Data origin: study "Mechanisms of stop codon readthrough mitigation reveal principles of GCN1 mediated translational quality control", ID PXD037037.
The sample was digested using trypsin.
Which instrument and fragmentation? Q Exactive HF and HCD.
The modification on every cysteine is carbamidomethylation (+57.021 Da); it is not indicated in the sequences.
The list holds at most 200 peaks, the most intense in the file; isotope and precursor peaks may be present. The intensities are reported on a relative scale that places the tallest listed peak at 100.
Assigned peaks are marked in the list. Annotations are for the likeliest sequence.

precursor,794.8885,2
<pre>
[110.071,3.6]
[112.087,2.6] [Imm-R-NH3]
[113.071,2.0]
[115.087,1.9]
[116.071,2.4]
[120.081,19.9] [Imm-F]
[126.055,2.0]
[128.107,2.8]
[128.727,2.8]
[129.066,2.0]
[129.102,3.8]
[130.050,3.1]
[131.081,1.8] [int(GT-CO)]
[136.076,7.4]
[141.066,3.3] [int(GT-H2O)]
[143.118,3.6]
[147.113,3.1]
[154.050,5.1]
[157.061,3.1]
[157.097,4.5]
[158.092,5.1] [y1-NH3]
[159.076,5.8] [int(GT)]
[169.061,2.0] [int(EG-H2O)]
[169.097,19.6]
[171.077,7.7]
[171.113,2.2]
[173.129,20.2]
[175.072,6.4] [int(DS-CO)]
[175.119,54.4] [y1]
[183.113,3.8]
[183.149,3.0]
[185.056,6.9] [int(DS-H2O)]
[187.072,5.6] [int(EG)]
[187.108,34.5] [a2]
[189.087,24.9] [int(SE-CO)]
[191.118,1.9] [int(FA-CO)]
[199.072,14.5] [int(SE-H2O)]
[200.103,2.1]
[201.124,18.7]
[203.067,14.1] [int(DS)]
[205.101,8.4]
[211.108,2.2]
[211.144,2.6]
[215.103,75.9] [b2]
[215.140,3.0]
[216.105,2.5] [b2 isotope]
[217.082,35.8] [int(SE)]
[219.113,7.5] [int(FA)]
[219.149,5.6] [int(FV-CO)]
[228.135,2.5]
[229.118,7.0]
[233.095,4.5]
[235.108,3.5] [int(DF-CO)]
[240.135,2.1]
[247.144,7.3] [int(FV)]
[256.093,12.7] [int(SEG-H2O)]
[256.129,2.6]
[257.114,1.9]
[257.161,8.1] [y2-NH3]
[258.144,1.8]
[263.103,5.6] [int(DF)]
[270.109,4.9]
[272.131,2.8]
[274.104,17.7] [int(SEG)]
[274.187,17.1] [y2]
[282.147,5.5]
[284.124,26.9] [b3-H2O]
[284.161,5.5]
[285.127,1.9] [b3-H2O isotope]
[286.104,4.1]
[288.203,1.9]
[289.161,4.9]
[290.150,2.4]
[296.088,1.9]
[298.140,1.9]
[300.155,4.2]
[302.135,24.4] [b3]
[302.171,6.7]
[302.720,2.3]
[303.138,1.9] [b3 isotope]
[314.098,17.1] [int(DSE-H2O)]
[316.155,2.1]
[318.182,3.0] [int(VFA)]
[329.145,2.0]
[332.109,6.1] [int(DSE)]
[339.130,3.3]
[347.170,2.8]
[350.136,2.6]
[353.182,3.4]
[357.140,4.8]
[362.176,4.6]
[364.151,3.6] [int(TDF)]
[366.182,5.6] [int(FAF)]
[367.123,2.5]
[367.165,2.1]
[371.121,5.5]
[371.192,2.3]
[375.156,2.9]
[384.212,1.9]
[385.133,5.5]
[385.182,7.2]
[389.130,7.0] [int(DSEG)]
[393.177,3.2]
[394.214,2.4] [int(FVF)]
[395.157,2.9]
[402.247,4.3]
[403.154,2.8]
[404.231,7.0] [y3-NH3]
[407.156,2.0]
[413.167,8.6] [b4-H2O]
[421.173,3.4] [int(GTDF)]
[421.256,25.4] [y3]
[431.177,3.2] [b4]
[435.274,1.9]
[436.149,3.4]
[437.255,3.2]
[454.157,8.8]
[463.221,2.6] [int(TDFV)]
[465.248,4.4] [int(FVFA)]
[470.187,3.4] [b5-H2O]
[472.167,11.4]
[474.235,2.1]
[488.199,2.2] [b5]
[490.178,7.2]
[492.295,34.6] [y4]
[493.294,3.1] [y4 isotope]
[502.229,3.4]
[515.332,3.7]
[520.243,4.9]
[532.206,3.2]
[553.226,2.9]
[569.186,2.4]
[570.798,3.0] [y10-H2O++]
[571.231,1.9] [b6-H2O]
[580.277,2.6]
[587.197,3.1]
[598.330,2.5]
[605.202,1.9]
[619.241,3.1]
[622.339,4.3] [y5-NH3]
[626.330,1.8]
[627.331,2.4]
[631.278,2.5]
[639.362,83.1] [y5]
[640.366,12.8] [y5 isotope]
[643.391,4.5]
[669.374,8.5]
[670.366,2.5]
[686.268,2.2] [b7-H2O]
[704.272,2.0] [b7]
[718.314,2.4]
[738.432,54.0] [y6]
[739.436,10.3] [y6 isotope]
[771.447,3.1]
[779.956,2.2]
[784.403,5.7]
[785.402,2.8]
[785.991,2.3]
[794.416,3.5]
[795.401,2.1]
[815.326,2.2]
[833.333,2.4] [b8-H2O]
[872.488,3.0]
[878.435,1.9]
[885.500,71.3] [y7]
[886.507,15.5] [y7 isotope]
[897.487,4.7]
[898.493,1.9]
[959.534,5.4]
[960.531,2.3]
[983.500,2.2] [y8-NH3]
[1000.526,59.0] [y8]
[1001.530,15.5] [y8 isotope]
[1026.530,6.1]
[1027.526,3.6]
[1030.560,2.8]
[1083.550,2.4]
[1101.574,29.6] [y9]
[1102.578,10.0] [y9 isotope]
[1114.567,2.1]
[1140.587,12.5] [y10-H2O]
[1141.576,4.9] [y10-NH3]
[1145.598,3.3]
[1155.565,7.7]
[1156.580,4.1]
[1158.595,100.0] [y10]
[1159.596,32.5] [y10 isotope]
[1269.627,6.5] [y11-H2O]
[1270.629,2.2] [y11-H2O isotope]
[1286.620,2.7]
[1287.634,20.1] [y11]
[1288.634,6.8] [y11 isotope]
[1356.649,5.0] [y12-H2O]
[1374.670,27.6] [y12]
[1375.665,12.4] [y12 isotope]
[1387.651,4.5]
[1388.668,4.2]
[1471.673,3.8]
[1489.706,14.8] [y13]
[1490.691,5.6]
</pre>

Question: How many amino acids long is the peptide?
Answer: It has 14 residues.

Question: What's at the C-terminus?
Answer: Arginine, i.e. R.

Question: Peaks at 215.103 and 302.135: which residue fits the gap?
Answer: Peak-to-peak difference 87.032; matches serine (S), residue mass 87.032.

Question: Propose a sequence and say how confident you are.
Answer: VDSEGTDFVFAFVR
Reliability: firm

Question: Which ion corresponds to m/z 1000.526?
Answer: m/z 1000.526 is due to y8, that is, the last 8 residues (DFVFAFVR), charge 1+.

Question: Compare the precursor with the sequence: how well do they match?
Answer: Theoretical m/z = 794.8857, thus error = +3.5 ppm.

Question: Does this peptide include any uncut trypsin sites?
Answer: No.